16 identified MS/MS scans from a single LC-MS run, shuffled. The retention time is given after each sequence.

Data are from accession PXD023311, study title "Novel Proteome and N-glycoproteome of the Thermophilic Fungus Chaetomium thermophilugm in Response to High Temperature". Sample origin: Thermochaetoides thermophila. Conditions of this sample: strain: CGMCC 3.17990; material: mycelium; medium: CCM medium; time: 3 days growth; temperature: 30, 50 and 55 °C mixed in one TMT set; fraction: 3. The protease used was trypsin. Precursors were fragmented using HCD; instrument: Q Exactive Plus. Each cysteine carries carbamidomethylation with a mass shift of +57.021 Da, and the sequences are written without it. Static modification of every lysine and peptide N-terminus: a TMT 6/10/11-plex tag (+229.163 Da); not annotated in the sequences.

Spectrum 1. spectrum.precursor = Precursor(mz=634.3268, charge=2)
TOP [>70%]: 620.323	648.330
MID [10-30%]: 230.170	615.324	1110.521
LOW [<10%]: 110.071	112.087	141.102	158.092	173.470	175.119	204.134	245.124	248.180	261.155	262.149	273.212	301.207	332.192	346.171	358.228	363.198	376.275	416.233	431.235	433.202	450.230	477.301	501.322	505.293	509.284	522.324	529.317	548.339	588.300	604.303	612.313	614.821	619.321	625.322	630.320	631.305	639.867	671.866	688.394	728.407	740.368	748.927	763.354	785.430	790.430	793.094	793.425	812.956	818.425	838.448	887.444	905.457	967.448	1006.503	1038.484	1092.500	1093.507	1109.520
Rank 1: AGFDPTSTSR
ID confidence: almost certain
Not ruled out: none
Peak assignments: {"175.119": "y1", "262.149": "y2", "363.198": "y3", "450.230": "y4", "648.330": "y6", "763.354": "y7", "967.448": "y9", "301.207": "b1", "358.228": "b2", "505.293": "b3", "620.323": "b4", "818.425": "b6", "905.457": "b7", "1006.503": "b8", "158.092": "y1-NH3", "245.124": "y2-NH3", "346.171": "y3-NH3", "433.202": "y4-NH3", "630.320": "y6-H2O", "631.305": "y6-NH3", "887.444": "b7-H2O", "273.212": "a1", "477.301": "a3", "790.430": "a6", "625.322": "prec-H2O++", "112.087": "imm. R-NH3", "230.170": "cleaved tag"}
Likely interfering peptide: EGIPPDQQR [z=2] - b2 416.233, y3 431.235, b3 529.317, y6 740.368, b6 838.448
Retention time: 13.5 min

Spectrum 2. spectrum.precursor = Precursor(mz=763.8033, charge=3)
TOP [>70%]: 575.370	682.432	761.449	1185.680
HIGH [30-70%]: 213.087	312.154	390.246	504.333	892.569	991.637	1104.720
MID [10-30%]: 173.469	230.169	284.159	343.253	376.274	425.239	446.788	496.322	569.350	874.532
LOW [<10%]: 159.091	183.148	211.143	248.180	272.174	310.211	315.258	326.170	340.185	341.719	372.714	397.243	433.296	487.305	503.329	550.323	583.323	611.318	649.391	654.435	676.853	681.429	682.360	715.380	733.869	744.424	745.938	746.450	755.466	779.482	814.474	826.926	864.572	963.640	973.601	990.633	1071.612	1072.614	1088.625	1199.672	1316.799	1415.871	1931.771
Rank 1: IPELPLVIPDVIWAQK
ID confidence: almost certain
Not ruled out: none
Peak assignments: {"376.274": "y1", "504.333": "y2", "575.370": "y3", "761.449": "y4", "874.532": "y5", "973.601": "y6", "487.305": "y6++", "1088.625": "y7", "1185.680": "y8", "343.253": "b1", "569.350": "b3", "682.432": "b4", "779.482": "b5", "892.569": "b6", "991.637": "b7", "1104.720": "b8", "1316.799": "b10", "1415.871": "b11", "744.424": "y4-NH3", "372.714": "y4-NH3++", "315.258": "a1", "654.435": "a4", "864.572": "a6", "963.640": "a7", "183.148": "int(LP-CO)", "211.143": "int(LP)", "213.087": "int(PD)", "310.211": "int(PLV)", "312.154": "int(PDV)", "326.170": "int(IPD)", "340.185": "int(PEL)", "425.239": "int(VIPD)", "550.323": "int(PELPL)", "611.318": "int(PDVIW)", "649.391": "int(PELPLV)", "159.091": "imm. W", "230.169": "cleaved tag"}
Retention time: 36.8 min

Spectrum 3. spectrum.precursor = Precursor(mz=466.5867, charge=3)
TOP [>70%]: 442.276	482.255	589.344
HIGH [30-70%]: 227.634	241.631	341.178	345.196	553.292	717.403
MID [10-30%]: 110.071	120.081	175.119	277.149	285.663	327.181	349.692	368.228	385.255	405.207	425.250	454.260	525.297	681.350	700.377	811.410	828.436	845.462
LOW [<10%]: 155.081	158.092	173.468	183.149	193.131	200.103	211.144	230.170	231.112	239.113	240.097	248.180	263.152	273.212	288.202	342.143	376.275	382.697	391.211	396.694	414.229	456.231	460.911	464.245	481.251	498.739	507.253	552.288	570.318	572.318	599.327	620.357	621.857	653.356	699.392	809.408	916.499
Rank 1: DHAQQFGPLR
ID confidence: almost certain
Not ruled out: none
Peak assignments: {"175.119": "y1", "288.202": "y2", "385.255": "y3", "193.131": "y3++", "442.276": "y4", "589.344": "y5", "717.403": "y6", "845.462": "y7", "916.499": "y8", "345.196": "b1", "482.255": "b2", "241.631": "b2++", "553.292": "b3", "277.149": "b3++", "681.350": "b4", "341.178": "b4++", "809.408": "b5", "405.207": "b5++", "507.253": "b7++", "158.092": "y1-NH3", "368.228": "y3-NH3", "425.250": "y4-NH3", "572.318": "y5-NH3", "700.377": "y6-NH3", "828.436": "y7-NH3", "464.245": "b2-H2O", "396.694": "b5-NH3++", "498.739": "b7-NH3++", "454.260": "a2", "525.297": "a3", "653.356": "a4", "460.911": "prec-NH3+++", "155.081": "int(GP)", "183.149": "int(PL-CO)", "200.103": "int(AQ)", "211.144": "int(PL)", "110.071": "imm. H", "120.081": "imm. F", "230.170": "cleaved tag"}
Retention time: 12.9 min

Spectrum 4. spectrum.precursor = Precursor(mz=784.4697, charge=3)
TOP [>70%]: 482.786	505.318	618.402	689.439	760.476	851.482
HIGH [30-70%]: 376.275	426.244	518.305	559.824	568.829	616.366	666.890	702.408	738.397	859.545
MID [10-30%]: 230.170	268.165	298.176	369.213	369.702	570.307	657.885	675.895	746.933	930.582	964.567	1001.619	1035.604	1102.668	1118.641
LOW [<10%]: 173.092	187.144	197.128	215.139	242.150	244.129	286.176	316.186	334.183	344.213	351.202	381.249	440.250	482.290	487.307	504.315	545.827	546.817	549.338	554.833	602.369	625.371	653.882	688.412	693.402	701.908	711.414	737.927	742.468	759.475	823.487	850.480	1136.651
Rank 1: NPEPALLATLTAAVAALEK
ID confidence: almost certain
Not ruled out: none
Peak assignments: {"376.275": "y1", "505.318": "y2", "618.402": "y3", "689.439": "y4", "760.476": "y5", "859.545": "y6", "930.582": "y7", "1001.619": "y8", "1102.668": "y9", "344.213": "b1", "570.307": "b3", "738.397": "b5", "851.482": "b6", "964.567": "b7", "1035.604": "b8", "1136.651": "b9", "487.307": "y2-H2O", "742.468": "y5-H2O", "1118.641": "b9-H2O", "823.487": "a6", "173.092": "int(AT)", "187.144": "int(TL-CO)", "197.128": "int(TL-H2O)", "215.139": "int(TL)", "242.150": "int(AAV)", "244.129": "int(TAA)", "268.165": "int(LAT-H2O)", "286.176": "int(LAT)", "298.176": "int(TLT-H2O)", "316.186": "int(TLT)", "230.170": "cleaved tag"}
Retention time: 38.5 min

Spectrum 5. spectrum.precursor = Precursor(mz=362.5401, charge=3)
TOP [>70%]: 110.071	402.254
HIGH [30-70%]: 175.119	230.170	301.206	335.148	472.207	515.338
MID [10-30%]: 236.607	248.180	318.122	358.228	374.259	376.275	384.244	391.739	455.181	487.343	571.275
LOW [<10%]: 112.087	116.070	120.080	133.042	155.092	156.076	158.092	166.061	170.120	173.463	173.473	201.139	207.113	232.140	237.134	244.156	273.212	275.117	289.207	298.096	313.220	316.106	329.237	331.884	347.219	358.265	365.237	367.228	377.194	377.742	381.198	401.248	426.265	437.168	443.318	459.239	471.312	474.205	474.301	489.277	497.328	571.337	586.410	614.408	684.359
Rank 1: ATLVHCR
ID confidence: almost certain
Not ruled out: none
Peak assignments: {"175.119": "y1", "335.148": "y2", "472.207": "y3", "236.607": "y3++", "571.275": "y4", "684.359": "y5", "301.206": "b1", "402.254": "b2", "515.338": "b3", "614.408": "b4", "158.092": "y1-NH3", "318.122": "y2-NH3", "455.181": "y3-NH3", "384.244": "b2-H2O", "497.328": "b3-H2O", "367.228": "b5-H2O++", "273.212": "a1", "374.259": "a2", "487.343": "a3", "586.410": "a4", "237.134": "int(VH)", "298.096": "int(HC)", "110.071": "imm. H", "112.087": "imm. R-NH3", "133.042": "imm. C(cam)", "230.170": "cleaved tag"}
Retention time: 8.5 min

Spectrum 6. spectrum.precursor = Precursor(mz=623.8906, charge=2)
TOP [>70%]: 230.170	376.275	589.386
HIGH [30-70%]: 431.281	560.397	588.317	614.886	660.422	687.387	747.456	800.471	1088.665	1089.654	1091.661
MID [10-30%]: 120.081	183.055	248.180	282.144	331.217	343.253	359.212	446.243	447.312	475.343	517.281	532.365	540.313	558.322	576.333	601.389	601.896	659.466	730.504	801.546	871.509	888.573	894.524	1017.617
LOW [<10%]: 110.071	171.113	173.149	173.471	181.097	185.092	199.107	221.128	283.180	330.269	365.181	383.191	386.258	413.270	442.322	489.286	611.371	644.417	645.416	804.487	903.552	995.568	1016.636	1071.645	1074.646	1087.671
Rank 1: ESAAVLAK
ID confidence: almost certain
Not ruled out: none
Peak assignments: {"376.275": "y1", "447.312": "y2", "560.397": "y3", "659.466": "y4", "730.504": "y5", "801.546": "y6", "888.573": "y7", "359.212": "b1", "446.243": "b2", "517.281": "b3", "588.317": "b4", "687.387": "b5", "800.471": "b6", "871.509": "b7", "331.217": "a1", "489.286": "a3", "614.886": "prec-H2O++", "230.170": "cleaved tag"}
Retention time: 15.9 min

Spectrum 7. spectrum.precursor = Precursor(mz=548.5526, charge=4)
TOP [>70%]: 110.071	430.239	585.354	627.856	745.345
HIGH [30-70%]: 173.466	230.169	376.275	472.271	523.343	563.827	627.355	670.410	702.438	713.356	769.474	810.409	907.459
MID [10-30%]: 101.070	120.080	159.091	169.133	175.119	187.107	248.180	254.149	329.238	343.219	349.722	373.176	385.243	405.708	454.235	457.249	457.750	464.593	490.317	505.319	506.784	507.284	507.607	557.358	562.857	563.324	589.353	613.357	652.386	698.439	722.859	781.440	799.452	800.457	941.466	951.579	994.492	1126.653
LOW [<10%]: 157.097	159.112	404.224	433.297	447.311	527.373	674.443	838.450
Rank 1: GANIIALSVESPPPADPSAR
ID confidence: almost certain
Not ruled out: none
Peak assignments: {"175.119": "y1", "430.239": "y4", "713.356": "y7", "810.409": "y8", "405.708": "y8++", "907.459": "y9", "454.235": "y9++", "994.492": "y10", "472.271": "b3", "585.354": "b4", "698.439": "b5", "769.474": "b6", "951.579": "b8-H2O", "557.358": "a4", "385.243": "int(IALS)", "230.169": "cleaved tag"}
Retention time: 25.3 min

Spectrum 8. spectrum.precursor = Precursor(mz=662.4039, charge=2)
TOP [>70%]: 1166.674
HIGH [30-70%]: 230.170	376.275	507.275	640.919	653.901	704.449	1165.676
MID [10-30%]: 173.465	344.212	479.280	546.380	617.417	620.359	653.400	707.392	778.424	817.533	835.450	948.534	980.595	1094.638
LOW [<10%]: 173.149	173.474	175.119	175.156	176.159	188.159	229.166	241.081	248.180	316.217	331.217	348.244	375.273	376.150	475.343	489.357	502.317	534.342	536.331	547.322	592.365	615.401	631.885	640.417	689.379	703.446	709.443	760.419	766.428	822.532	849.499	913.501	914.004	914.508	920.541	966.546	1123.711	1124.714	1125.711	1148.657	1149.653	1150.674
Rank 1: NYISAGIK
ID confidence: almost certain
Not ruled out: none
Peak assignments: {"376.275": "y1", "489.357": "y2", "546.380": "y3", "617.417": "y4", "704.449": "y5", "817.533": "y6", "980.595": "y7", "344.212": "b1", "507.275": "b2", "620.359": "b3", "707.392": "b4", "778.424": "b5", "835.450": "b6", "948.534": "b7", "689.379": "b4-H2O", "760.419": "b5-H2O", "316.217": "a1", "479.280": "a2", "592.365": "a3", "920.541": "a7", "653.400": "prec-H2O++", "230.170": "cleaved tag"}
Retention time: 19.1 min

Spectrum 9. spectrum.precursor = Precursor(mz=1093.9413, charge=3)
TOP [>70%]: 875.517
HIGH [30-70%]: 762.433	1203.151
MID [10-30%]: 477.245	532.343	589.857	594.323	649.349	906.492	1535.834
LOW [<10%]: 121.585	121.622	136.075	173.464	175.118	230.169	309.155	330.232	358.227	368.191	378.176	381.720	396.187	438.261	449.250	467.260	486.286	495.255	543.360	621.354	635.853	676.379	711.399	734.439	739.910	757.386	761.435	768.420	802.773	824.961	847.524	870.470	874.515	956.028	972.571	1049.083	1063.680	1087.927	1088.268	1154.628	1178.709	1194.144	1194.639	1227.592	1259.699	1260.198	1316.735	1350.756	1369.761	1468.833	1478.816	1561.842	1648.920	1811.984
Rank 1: GAQYILPPNSVVYIGGAGDDKYAAILR
ID confidence: almost certain
Not ruled out: none
Peak assignments: {"175.118": "y1", "543.360": "y5", "1063.680": "y7", "532.343": "y7++", "1178.709": "y8", "589.857": "y8++", "1350.756": "y10", "711.399": "y11++", "1478.816": "y12", "739.910": "y12++", "1535.834": "y13", "768.420": "y13++", "1648.920": "y14", "824.961": "y14++", "1811.984": "y15", "906.492": "y15++", "956.028": "y16++", "1049.083": "y18++", "1154.628": "y20++", "1203.151": "y21++", "1259.699": "y22++", "358.227": "b2", "486.286": "b3", "649.349": "b4", "762.433": "b5", "875.517": "b6", "972.571": "b7", "1369.761": "b11", "1468.833": "b12", "1194.144": "y21-H2O++", "1194.639": "y21-NH3++", "330.232": "a2", "621.354": "a4", "734.439": "a5", "847.524": "a6", "1088.268": "prec-NH3+++", "309.155": "int(PPN)", "396.187": "int(PPNS)", "495.255": "int(PPNSV)", "594.323": "int(PPNSVV)", "136.075": "imm. Y", "230.169": "cleaved tag", "1260.198": "y22++ M+1"}
Retention time: 31.3 min

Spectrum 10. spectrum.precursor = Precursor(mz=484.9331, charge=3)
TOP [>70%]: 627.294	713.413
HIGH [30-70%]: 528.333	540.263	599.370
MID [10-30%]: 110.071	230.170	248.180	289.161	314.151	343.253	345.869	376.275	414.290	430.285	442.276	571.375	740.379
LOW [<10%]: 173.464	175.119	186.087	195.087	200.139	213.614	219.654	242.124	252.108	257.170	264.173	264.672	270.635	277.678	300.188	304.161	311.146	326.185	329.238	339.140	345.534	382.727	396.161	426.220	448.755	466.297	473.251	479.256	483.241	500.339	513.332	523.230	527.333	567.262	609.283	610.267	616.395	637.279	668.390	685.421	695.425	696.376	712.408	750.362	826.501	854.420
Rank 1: LANANISGGHGGR
ID confidence: almost certain
Not ruled out: none
Peak assignments: {"175.119": "y1", "289.161": "y3", "426.220": "y4", "213.614": "y4++", "483.241": "y5", "242.124": "y5++", "540.263": "y6", "270.635": "y6++", "627.294": "y7", "314.151": "y7++", "740.379": "y8", "854.420": "y9", "343.253": "b1", "414.290": "b2", "528.333": "b3", "599.370": "b4", "713.413": "b5", "826.501": "b6", "609.283": "y7-H2O", "610.267": "y7-NH3", "500.339": "a3", "571.375": "a4", "685.421": "a5", "479.256": "prec-NH3+++", "186.087": "int(AN)", "195.087": "int(GH)", "252.108": "int(GGH)", "339.140": "int(SGGH)", "110.071": "imm. H", "230.170": "cleaved tag"}
Retention time: 9.8 min

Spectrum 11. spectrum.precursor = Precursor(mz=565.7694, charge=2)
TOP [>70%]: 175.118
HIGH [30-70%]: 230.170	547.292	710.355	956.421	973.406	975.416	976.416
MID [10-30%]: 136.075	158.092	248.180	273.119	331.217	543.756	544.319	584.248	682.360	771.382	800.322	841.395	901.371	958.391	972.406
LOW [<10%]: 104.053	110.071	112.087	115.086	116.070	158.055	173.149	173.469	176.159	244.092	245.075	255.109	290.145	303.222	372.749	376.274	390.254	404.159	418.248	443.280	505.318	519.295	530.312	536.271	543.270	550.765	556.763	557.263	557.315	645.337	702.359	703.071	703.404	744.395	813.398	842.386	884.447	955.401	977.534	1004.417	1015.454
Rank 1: TSEYMDR
ID confidence: almost certain
Not ruled out: none
Peak assignments: {"175.118": "y1", "290.145": "y2", "584.248": "y4", "800.322": "y6", "331.217": "b1", "418.248": "b2", "547.292": "b3", "710.355": "b4", "841.395": "b5", "956.421": "b6", "158.092": "y1-NH3", "273.119": "y2-NH3", "404.159": "y3-NH3", "303.222": "a1", "390.254": "a2", "519.295": "a3", "682.360": "a4", "813.398": "a5", "556.763": "prec-H2O++", "104.053": "imm. M", "112.087": "imm. R-NH3", "136.075": "imm. Y", "230.170": "cleaved tag", "557.263": "prec-H2O++ M+1"}
Retention time: 11.0 min

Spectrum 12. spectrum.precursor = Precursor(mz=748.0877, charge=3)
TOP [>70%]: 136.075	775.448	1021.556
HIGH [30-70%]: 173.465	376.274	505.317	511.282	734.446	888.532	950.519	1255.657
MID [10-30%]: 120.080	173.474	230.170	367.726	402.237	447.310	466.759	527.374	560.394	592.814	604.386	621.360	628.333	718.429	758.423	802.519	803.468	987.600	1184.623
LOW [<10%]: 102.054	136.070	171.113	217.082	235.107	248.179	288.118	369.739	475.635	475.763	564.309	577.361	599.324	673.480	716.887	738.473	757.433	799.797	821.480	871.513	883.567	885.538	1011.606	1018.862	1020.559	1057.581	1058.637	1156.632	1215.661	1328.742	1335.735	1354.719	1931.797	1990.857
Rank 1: FMLISEAYAVLGNVEK
ID confidence: almost certain
Not ruled out: none
Peak assignments: {"376.274": "y1", "505.317": "y2", "604.386": "y3", "718.429": "y4", "775.448": "y5", "888.532": "y6", "987.600": "y7", "1058.637": "y8", "621.360": "b3", "734.446": "b4", "821.480": "b5", "950.519": "b6", "1021.556": "b7", "1184.623": "b8", "1255.657": "b9", "1354.719": "b10", "757.433": "y5-H2O", "758.423": "y5-NH3", "871.513": "y6-NH3", "803.468": "b5-H2O", "171.113": "int(AV)", "217.082": "int(SE)", "235.107": "int(AY)", "288.118": "int(SEA)", "102.054": "imm. E", "120.080": "imm. F", "136.075": "imm. Y", "230.170": "cleaved tag"}
Retention time: 37.2 min

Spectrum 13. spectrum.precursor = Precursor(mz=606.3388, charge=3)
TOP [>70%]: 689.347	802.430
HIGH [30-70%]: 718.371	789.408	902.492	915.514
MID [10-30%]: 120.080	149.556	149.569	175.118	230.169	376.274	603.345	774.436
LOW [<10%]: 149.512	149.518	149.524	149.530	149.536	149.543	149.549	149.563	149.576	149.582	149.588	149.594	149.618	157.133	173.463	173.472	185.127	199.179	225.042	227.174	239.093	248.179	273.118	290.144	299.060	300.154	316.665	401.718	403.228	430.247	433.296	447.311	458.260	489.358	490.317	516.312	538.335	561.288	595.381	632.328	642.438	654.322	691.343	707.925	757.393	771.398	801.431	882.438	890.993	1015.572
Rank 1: AEMAGLILADSLIDR
ID confidence: almost certain
Not ruled out: none
Peak assignments: {"175.118": "y1", "290.144": "y2", "403.228": "y3", "516.312": "y4", "603.345": "y5", "718.371": "y6", "789.408": "y7", "902.492": "y8", "1015.572": "y9", "430.247": "b2", "561.288": "b3", "632.328": "b4", "689.347": "b5", "802.430": "b6", "915.514": "b7", "273.118": "y2-NH3", "771.398": "y7-H2O", "774.436": "a6", "157.133": "int(LA-CO)", "185.127": "int(LA)", "199.179": "int(LI-CO)", "227.174": "int(LI)", "300.154": "int(LAD)", "230.169": "cleaved tag"}
Retention time: 35.1 min

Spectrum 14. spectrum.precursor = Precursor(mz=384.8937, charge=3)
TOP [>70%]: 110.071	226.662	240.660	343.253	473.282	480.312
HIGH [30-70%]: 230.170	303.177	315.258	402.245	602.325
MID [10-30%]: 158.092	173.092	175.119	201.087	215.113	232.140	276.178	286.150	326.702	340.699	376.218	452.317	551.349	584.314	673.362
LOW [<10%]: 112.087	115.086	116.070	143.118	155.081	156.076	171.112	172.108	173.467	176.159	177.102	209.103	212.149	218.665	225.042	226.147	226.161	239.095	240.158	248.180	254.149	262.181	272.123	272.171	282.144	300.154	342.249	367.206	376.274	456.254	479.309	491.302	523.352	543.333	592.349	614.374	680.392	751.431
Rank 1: IHAEAVAGR
ID confidence: almost certain
Not ruled out: none
Peak assignments: {"175.119": "y1", "232.140": "y2", "303.177": "y3", "402.245": "y4", "473.282": "y5", "602.325": "y6", "673.362": "y7", "343.253": "b1", "480.312": "b2", "240.660": "b2++", "551.349": "b3", "276.178": "b3++", "680.392": "b4", "340.699": "b4++", "751.431": "b5", "376.218": "b5++", "158.092": "y1-NH3", "215.113": "y2-NH3", "286.150": "y3-NH3", "456.254": "y5-NH3", "584.314": "y6-H2O", "315.258": "a1", "452.317": "a2", "523.352": "a3", "143.118": "int(AV-CO)", "171.112": "int(AV)", "173.092": "int(AE-CO)", "201.087": "int(AE)", "209.103": "int(HA)", "272.123": "int(AEA)", "282.144": "int(EAV-H2O)", "300.154": "int(EAV)", "110.071": "imm. H", "112.087": "imm. R-NH3", "230.170": "cleaved tag"}
Retention time: 8.9 min

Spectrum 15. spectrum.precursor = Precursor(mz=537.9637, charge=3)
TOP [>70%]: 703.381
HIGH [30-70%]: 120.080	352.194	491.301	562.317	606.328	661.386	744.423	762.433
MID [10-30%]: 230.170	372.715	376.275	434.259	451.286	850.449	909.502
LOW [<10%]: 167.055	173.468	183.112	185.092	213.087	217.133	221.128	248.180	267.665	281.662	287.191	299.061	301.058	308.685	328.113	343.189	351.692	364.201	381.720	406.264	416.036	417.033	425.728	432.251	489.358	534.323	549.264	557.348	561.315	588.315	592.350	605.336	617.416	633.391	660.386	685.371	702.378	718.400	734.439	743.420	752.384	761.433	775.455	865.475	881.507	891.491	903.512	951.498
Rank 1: GFQVTFPDDK
ID confidence: almost certain
Not ruled out: none
Peak assignments: {"376.275": "y1", "491.301": "y2", "606.328": "y3", "703.381": "y4", "352.194": "y4++", "850.449": "y5", "425.728": "y5++", "951.498": "y6", "287.191": "b1", "434.259": "b2", "562.317": "b3", "661.386": "b4", "762.433": "b5", "909.502": "b6", "588.315": "y3-H2O", "685.371": "y4-H2O", "343.189": "y4-H2O++", "744.423": "b5-H2O", "891.491": "b6-H2O", "406.264": "a2", "534.323": "a3", "633.391": "a4", "734.439": "a5", "881.507": "a6", "185.092": "int(PD-CO)", "213.087": "int(PD)", "328.113": "int(PDD)", "120.080": "imm. F", "230.170": "cleaved tag"}
Retention time: 25.7 min

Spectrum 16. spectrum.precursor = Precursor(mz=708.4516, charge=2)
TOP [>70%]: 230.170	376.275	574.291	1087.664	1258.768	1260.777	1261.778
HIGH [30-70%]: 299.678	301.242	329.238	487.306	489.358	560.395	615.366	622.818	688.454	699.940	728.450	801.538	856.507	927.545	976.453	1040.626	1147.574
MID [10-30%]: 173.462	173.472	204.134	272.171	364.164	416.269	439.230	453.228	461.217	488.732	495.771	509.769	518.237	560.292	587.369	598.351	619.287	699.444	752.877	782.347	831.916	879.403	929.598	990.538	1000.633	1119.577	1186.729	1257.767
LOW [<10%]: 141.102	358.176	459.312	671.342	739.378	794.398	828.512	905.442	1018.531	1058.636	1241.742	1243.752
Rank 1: VSAQLQAIK
ID confidence: almost certain
Not ruled out: none
Peak assignments: {"376.275": "y1", "489.358": "y2", "560.395": "y3", "688.454": "y4", "801.538": "y5", "929.598": "y6", "1000.633": "y7", "1087.664": "y8", "329.238": "b1", "416.269": "b2", "487.306": "b3", "615.366": "b4", "728.450": "b5", "856.507": "b6", "927.545": "b7", "1040.626": "b8", "301.242": "a1", "459.312": "a3", "587.369": "a4", "828.512": "a6", "699.444": "prec-H2O++", "699.940": "prec-NH3++", "230.170": "cleaved tag"}
Retention time: 20.6 min